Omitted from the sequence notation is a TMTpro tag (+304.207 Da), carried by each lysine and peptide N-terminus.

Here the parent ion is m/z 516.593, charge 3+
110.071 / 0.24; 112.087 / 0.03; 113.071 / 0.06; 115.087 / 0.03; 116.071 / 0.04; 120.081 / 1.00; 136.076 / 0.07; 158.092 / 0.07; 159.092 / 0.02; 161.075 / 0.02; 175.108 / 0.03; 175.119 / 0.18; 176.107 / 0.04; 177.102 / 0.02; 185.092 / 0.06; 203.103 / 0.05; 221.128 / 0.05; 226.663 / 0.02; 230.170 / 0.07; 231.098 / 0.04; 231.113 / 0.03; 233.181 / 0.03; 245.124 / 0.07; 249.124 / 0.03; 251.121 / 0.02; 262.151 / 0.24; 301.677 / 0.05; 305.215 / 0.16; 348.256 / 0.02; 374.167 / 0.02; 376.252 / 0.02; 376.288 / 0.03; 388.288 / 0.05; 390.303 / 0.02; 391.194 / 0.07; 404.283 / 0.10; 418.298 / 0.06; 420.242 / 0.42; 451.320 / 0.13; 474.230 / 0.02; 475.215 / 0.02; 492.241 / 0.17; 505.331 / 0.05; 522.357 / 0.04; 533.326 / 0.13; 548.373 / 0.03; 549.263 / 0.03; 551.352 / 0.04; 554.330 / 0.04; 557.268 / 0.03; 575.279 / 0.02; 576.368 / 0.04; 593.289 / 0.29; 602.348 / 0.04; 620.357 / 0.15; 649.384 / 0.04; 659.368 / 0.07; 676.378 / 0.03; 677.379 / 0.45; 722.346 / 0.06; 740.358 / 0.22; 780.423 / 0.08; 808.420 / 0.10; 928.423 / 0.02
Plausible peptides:
* DLSGMFTTESR: 99%
Calculated monoisotopic mass: 1546.7622 Da
Backbone bonds with an ion: 10 of 10
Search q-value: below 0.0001
Taxon: Homo sapiens
Order taken from the database: none
Annotated peaks: 175.119 is y1, 262.151 is y2, 391.194 is y3, 492.241 is y4, 593.289 is y5, 740.358 is y6, 928.423 is y8, 420.242 is b1, 533.326 is b2, 620.357 is b3, 677.379 is b4, 808.420 is b5, 158.092 is y1-NH3, 245.124 is y2-NH3, 374.167 is y3-NH3, 474.230 is y4-H2O, 475.215 is y4-NH3, 575.279 is y5-H2O, 722.346 is y6-H2O, 602.348 is b3-H2O, 659.368 is b4-H2O, 505.331 is a2, 649.384 is a4, 780.423 is a5, 175.108 is internal-TT-CO, 185.092 is internal-TT-H2O, 203.103 is internal-TT, 221.128 is internal-FT-CO, 231.098 is internal-TE, 231.113 is internal-FT-H2O, 249.124 is internal-FT, 112.087 is imm. R-NH3, 120.081 is imm. F, 305.215 is cleaved tag

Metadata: This one is from Homo sapiens. Sample conditions: strain: LNCaP; material: nuclear lysate. Cleaved with trypsin. The peptide ions were fragmented by HCD; the mass spectrometer was Orbitrap Exploris 480.